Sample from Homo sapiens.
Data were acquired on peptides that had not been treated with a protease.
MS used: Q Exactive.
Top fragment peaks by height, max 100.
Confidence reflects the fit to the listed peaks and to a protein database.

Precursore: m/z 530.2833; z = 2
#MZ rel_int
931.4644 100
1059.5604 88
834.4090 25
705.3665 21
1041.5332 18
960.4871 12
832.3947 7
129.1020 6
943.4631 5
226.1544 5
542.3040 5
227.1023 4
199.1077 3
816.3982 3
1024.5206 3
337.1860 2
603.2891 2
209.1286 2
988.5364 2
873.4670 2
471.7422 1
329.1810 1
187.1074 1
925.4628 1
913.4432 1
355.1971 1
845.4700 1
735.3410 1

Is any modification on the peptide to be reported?
Modifications to report: none.

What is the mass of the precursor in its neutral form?
The value is 1058.552 Da, the product of (m/z − 1.00728) and 2.

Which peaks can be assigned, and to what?
int PE-CO	199.1077
b2-NH3	209.1286
b2	226.1544
int PE	227.1023
y3	329.1810
b3-H2O	337.1860
b3	355.1971
b8++	471.7422
y5	542.3040
int PEYGR	603.2891
y6	705.3665
y7-H2O	816.3982
y7	834.4090
y8-H2O	913.4432
y8	931.4644
prec	1059.5604

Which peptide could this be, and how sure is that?
KPEYGRPNV (prob. 0.99)